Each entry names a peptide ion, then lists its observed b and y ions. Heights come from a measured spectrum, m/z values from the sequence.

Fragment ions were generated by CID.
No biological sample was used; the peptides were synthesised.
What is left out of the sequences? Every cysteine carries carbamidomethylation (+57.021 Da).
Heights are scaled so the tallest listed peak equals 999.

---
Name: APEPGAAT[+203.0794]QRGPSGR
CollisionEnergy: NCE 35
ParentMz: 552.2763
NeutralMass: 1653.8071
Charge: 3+
peak_list:
  169.097: 30  # b2
  298.140: 120  # b3
  523.251: 20  # b6
  531.270: 20  # y8^2+
  566.789: 40  # y9^2+
  602.307: 20  # y10^2+
  630.818: 40  # y11^2+
  679.345: 999  # y12^2+
  743.866: 220  # y13^2+
  792.392: 20  # y14^2+

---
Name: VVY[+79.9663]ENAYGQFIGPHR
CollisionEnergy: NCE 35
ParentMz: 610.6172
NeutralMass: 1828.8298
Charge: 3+
peak_list:
  175.119: 10  # y1
  199.144: 40  # b2
  205.119: 10  # y3^2+
  233.630: 30  # y4^2+
  290.172: 20  # y5^2+
  312.178: 10  # y2
  363.706: 50  # y6^2+
  409.231: 130  # y3
  427.735: 30  # y7^2+
  442.174: 50  # b3
  456.246: 80  # y8^2+
  466.252: 490  # y4
  537.778: 80  # y9^2+
  571.216: 60  # b4
  573.296: 70  # y10^2+
  579.336: 280  # y5
  630.318: 60  # y11^2+
  685.259: 40  # b5
  694.839: 70  # y12^2+
  726.405: 170  # y6
  756.296: 170  # b6
  816.354: 999  # y13^2+
  828.366: 50  # b14^2+
  854.463: 30  # y7
  865.888: 150  # y14^2+
  911.485: 90  # y8
  919.360: 80  # b7
  976.381: 30  # b8
  1074.548: 30  # y9
  1104.440: 100  # b9
  1251.508: 60  # b10

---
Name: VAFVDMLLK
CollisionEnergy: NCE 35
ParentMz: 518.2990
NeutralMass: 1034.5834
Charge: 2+
peak_list:
  171.113: 150  # b2
  260.197: 30  # y2
  318.181: 100  # b3
  373.281: 10  # y3
  417.250: 70  # b4
  433.246: 440  # y7^2+
  468.765: 20  # y8^2+
  504.321: 40  # y4
  532.277: 10  # b5
  619.348: 230  # y5
  718.417: 280  # y6
  776.401: 30  # b7
  865.485: 999  # y7
  889.485: 50  # b8
  936.522: 110  # y8

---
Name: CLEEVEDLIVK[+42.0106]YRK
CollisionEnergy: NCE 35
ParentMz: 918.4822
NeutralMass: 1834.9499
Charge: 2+
peak_list:
  274.122: 60  # b2
  303.214: 80  # y2
  403.165: 180  # b3
  466.277: 230  # y3
  532.207: 260  # b4
  603.348: 70  # y9^2+
  631.276: 160  # b5
  636.383: 839  # y4
  652.882: 90  # y10^2+
  685.847: 30  # b11^2+
  717.404: 180  # y11^2+
  735.451: 999  # y5
  760.318: 90  # b6
  767.379: 20  # b12^2+
  781.925: 240  # y12^2+
  838.467: 60  # y13^2+
  845.429: 80  # b13^2+
  848.535: 500  # y6
  875.345: 320  # b7
  961.619: 789  # y7
  988.429: 280  # b8
  1076.646: 539  # y8
  1101.513: 290  # b9
  1200.582: 130  # b10
  1205.689: 859  # y9
  1304.757: 360  # y10
  1370.687: 70  # b11
  1433.800: 180  # y11
  1533.750: 30  # b12
  1562.842: 110  # y12
  1689.852: 30  # b13

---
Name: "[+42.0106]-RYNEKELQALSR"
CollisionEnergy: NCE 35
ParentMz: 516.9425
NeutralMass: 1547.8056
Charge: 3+
peak_list:
  175.119: 100  # y1
  181.595: 20  # b2^2+
  188.121: 20  # y3^2+
  199.119: 140  # b1
  238.616: 20  # b3^2+
  262.151: 220  # y2
  287.669: 30  # y5^2+
  303.138: 30  # b4^2+
  344.211: 30  # y6^2+
  362.182: 50  # b2
  367.185: 50  # b5^2+
  375.235: 280  # y3
  408.732: 70  # y7^2+
  431.706: 639  # b6^2+
  446.272: 999  # y4
  472.780: 90  # y8^2+
  476.225: 190  # b3
  488.248: 629  # b7^2+
  537.301: 20  # y9^2+
  552.278: 100  # b8^2+
  574.331: 849  # y5
  587.796: 100  # b9^2+
  594.323: 60  # y10^2+
  605.268: 689  # b4
  644.338: 300  # b10^2+
  675.854: 160  # y11^2+
  687.415: 699  # y6
  733.363: 330  # b5
  816.457: 290  # y7
  862.405: 120  # b6
  975.489: 10  # b7

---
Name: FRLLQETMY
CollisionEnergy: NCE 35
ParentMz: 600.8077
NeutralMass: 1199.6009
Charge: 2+
peak_list:
  182.081: 170  # y1
  304.177: 90  # b2
  313.122: 380  # y2
  414.169: 100  # y3
  417.261: 30  # b3
  444.751: 230  # b7^2+
  510.271: 999  # b8^2+
  527.273: 20  # y8^2+
  530.345: 260  # b4
  543.212: 210  # y4
  658.404: 410  # b5
  671.271: 150  # y5
  784.355: 20  # y6
  787.446: 310  # b6
  888.494: 769  # b7
  897.439: 90  # y7
  1019.534: 759  # b8

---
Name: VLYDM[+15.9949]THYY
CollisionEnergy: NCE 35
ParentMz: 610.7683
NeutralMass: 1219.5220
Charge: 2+
peak_list:
  182.081: 10  # y1
  213.160: 190  # b2
  345.145: 50  # y2
  376.223: 30  # b3
  482.203: 30  # y3
  491.250: 40  # b4
  504.692: 500  # y7^2+
  520.231: 140  # b8^2+
  561.234: 120  # y8^2+
  583.251: 80  # y4
  638.285: 30  # b5
  730.286: 80  # y5
  739.333: 10  # b6
  845.313: 210  # y6
  876.392: 60  # b7
  1008.377: 999  # y7
  1039.455: 40  # b8
  1121.461: 40  # y8

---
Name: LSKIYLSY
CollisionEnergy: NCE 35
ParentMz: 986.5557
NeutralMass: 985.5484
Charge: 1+
peak_list:
  329.218: 50  # b3
  382.197: 10  # y3
  442.302: 210  # b4
  545.261: 30  # y4
  605.366: 450  # b5
  658.345: 40  # y5
  718.450: 999  # b6
  786.440: 150  # y6
  805.482: 739  # b7
  873.472: 20  # y7

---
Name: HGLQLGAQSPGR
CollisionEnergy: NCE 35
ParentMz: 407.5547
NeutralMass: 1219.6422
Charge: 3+
peak_list:
  165.100: 57  # y3^2+
  175.119: 86  # y1
  195.088: 29  # b2
  208.616: 57  # y4^2+
  218.619: 29  # b4^2+
  232.140: 29  # y2
  272.646: 143  # y5^2+
  275.161: 114  # b5^2+
  303.672: 514  # b6^2+
  308.172: 143  # b3
  329.193: 771  # y3
  336.675: 257  # y7^2+
  339.190: 999  # b7^2+
  393.217: 342  # y8^2+
  416.225: 485  # y4
  436.230: 171  # b4
  446.735: 485  # b9^2+
  544.284: 485  # y5
  549.314: 171  # b5
  606.336: 485  # b6
  615.321: 86  # y6
  672.342: 57  # y7
  677.373: 171  # b7
  805.432: 29  # b8

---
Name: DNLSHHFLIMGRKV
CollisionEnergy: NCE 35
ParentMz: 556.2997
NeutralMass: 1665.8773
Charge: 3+
peak_list:
  230.077: 164  # b2
  284.130: 13  # b5^2+
  295.676: 76  # y5^2+
  343.161: 51  # b3
  352.218: 101  # y6^2+
  402.282: 38  # y3
  408.760: 63  # y7^2+
  426.193: 291  # b7^2+
  430.193: 38  # b4
  459.304: 303  # y4
  482.294: 519  # y8^2+
  539.277: 493  # b9^2+
  550.823: 51  # y9^2+
  590.344: 531  # y5
  604.798: 114  # b10^2+
  619.353: 139  # y10^2+
  662.869: 999  # y11^2+
  703.428: 417  # y6
  704.311: 253  # b6
  711.359: 63  # b12^2+
  719.411: 607  # y12^2+
  775.406: 63  # b13^2+
  776.432: 76  # y13^2+
  816.512: 126  # y7
  851.379: 76  # b7
  963.581: 38  # y8
  964.464: 101  # b8
  1077.548: 25  # b9

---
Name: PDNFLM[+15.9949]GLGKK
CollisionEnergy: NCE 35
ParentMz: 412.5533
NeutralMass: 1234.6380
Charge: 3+
peak_list:
  147.113: 80  # y1
  213.087: 90  # b2
  223.160: 40  # y4^2+
  251.671: 100  # y5^2+
  275.208: 20  # y2
  325.189: 300  # y6^2+
  327.130: 140  # b3
  332.229: 310  # y3
  381.731: 120  # y7^2+
  445.313: 100  # y4
  455.265: 80  # y8^2+
  474.198: 569  # b4
  502.335: 999  # y5
  512.286: 460  # y9^2+
  545.273: 20  # b10^2+
  569.800: 420  # y10^2+
  587.282: 480  # b5
  649.370: 300  # y6
  734.318: 20  # b6
  762.454: 20  # y7
  791.339: 70  # b7

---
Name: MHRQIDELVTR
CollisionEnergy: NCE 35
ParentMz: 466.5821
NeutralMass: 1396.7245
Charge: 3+
peak_list:
  175.119: 40  # y1
  244.663: 20  # y4^2+
  269.107: 210  # b2
  276.167: 140  # y2
  277.137: 80  # b4^2+
  333.679: 200  # b5^2+
  375.235: 400  # y3
  391.192: 599  # b6^2+
  423.240: 559  # y7^2+
  425.208: 40  # b3
  455.714: 450  # b7^2+
  488.319: 260  # y4
  512.256: 390  # b8^2+
  553.266: 60  # b4
  561.790: 120  # b9^2+
  565.320: 999  # y9^2+
  612.314: 30  # b10^2+
  617.362: 420  # y5
  633.849: 609  # y10^2+
  666.350: 40  # b5
  732.389: 270  # y6
  781.377: 30  # b6
  845.473: 20  # y7
  910.420: 40  # b7